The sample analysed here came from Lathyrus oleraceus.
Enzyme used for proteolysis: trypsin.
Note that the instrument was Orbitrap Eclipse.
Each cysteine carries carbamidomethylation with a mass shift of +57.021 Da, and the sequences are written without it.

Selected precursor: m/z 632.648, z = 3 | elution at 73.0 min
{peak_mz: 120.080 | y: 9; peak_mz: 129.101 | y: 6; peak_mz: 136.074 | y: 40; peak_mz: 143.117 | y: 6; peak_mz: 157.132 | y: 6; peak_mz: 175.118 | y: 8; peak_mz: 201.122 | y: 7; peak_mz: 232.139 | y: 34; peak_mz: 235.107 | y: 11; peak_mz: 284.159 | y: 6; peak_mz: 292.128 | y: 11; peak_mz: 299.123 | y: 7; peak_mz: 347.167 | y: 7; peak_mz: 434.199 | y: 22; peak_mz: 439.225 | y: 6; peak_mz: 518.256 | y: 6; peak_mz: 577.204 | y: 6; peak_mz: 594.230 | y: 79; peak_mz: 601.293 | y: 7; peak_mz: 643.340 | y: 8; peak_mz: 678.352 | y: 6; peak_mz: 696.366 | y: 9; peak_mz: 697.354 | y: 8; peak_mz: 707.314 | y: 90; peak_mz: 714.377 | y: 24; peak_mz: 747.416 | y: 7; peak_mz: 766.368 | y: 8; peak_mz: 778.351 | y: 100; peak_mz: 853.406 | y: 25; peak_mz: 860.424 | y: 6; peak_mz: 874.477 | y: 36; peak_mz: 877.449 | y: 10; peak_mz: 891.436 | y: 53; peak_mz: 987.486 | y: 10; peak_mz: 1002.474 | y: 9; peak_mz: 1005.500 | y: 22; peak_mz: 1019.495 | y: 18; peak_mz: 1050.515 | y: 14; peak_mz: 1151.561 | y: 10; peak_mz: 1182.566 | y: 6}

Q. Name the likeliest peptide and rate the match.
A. LSTVQNAYQIALCSDGR (confidence 99%)

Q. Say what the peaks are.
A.
m/z 136.074: imm Y
m/z 175.118: y1
m/z 201.122: b2
m/z 232.139: y2
m/z 235.107: int. AY
m/z 284.159: b3-H2O
m/z 292.128: int. YQ
m/z 347.167: y3
m/z 434.199: y4
m/z 577.204: y5-NH3
m/z 594.230: y5
m/z 643.340: b6
m/z 696.366: b7-H2O
m/z 697.354: b7-NH3
m/z 707.314: y6
m/z 714.377: b7
m/z 778.351: y7
m/z 877.449: b8
m/z 891.436: y8
m/z 987.486: b9-H2O
m/z 1002.474: y9-NH3
m/z 1005.500: b9
m/z 1019.495: y9
m/z 1182.566: y10

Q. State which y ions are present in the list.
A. y1, y2, y3, y4, y5, y6, y7, y8, y9 and y10.

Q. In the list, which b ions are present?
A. b2, b6, b7, b8 and b9.

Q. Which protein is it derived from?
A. ABC transporter B member 28 (KIW84_013051, A0A9D5GX69, Pisum sativum), residues 671 to 687.